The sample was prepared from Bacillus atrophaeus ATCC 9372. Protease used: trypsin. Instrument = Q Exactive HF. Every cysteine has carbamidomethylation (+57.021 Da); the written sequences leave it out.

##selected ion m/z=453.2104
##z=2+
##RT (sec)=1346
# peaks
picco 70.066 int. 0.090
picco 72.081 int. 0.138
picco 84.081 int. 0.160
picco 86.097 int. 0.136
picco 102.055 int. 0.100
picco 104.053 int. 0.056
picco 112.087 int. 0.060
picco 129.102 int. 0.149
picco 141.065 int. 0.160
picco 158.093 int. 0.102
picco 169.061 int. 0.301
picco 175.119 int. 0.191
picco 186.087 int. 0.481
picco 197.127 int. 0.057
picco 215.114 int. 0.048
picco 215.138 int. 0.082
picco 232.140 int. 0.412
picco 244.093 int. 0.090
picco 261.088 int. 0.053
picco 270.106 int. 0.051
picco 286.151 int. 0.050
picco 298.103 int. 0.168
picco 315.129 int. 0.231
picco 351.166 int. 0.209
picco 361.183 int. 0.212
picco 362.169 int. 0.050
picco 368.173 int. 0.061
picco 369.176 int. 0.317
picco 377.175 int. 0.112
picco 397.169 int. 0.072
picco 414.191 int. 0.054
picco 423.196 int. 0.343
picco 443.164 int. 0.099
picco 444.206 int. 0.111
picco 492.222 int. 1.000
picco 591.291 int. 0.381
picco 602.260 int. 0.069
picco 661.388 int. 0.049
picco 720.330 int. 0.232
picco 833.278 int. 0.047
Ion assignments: [(72.08, "imm. V"), (102.06, "imm. E"), (104.05, "imm. M"), (112.09, "imm. R-NH3"), (158.09, "a2"), (169.06, "b2-NH3"), (175.12, "y1"), (186.09, "b2"), (215.11, "y2-NH3"), (232.14, "y2"), (244.09, "internal NE"), (261.09, "internal ME"), (298.10, "b3-NH3"), (315.13, "b3"), (361.18, "y3"), (397.17, "b4-NH3"), (444.21, "precursor-H2O++"), (492.22, "y4"), (591.29, "y5"), (720.33, "y6")]
Proposed sequence: ANEVMEGR
Conf.: very strong, 99%
Modified residues: none
Intensity explained: 65%
Bond coverage: 6 of 7
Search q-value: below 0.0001
Source protein: 6-phospho-alpha-glucosidase (BATR1942_01695, A0ABN3Z6S0)
Residues: 286-293
Species: Bacillus atrophaeus
Neutral mass: 904.406 Da
Order not shown by the fragments: A1-N2